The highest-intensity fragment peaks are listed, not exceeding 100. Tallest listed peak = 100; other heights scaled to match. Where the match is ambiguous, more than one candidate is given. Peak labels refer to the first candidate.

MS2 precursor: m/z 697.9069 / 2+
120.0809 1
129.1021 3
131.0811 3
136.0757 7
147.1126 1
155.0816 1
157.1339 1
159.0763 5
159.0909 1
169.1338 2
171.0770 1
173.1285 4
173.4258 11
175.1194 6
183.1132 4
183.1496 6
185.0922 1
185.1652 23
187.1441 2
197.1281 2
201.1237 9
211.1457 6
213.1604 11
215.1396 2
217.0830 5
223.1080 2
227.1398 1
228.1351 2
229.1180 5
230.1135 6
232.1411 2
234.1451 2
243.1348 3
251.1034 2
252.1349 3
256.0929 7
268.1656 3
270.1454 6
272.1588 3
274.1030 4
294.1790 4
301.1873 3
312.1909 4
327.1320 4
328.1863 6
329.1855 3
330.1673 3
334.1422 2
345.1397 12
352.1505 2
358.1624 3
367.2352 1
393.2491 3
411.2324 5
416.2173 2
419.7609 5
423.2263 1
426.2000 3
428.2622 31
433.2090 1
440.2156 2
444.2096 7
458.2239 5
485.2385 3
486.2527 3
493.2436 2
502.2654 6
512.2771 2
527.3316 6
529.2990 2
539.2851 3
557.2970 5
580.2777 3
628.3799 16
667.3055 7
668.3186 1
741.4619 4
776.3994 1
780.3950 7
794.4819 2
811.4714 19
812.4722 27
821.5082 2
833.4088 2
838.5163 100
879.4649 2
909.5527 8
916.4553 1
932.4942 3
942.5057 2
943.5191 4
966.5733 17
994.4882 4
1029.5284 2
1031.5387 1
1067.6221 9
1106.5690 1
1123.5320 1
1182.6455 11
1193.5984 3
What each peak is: 175.1194 = y1, 232.1411 = y2, 428.2622 = y4, 527.3316 = y5, 628.3799 = y6, 741.4619 = y7, 838.5163 = y8, 419.7609 = y8++, 909.5527 = y9, 966.5733 = y10, 1067.6221 = y11, 1182.6455 = y12, 213.1604 = b2, 328.1863 = b3, 486.2527 = b5, 557.2970 = b6, 411.2324 = y4-NH3, 539.2851 = b6-H2O, 185.1652 = a2, 529.2990 = a6, 131.0811 = internal-TG-CO, 159.0763 = internal-TG, 169.1338 = internal-VP-CO, 173.1285 = internal-TV-CO, 183.1132 = internal-TV-H2O, 183.1496 = internal-PI-CO, 187.1441 = internal-IT-CO, 197.1281 = internal-VP, 201.1237 = internal-TV, 211.1457 = internal-PI, 215.1396 = internal-IT, 217.0830 = internal-N(deam)T, 229.1180 = internal-LN(deam), 230.1135 = internal-TGA, 256.0929 = internal-N(deam)TG-H2O, 274.1030 = internal-N(deam)TG, 294.1790 = internal-PIT-H2O, 312.1909 = internal-PIT, 330.1673 = internal-LN(deam)T, 345.1397 = internal-N(deam)TGA
Best candidate: VLN(deam)TGAPITVPVGR (confident)
PTMs: deamidation on N3; Error: +4.5 ppm; Explained intensity: 64%; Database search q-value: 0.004; Measured neutral mass: 1393.799 Da

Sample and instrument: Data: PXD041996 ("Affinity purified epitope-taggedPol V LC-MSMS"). Sample source (organism): Arabidopsis thaliana. Experimental condition: strain: T87 cell line; material: cultured cells; genotype: stably expressing 3xFLAG-10xHis-NRPE1 and GFP; extract: anti-FLAG affinity purified Pol V complex; medium: JPL3 medium. Digested with trypsin. Fragmentation: HCD; instrument: Q Exactive.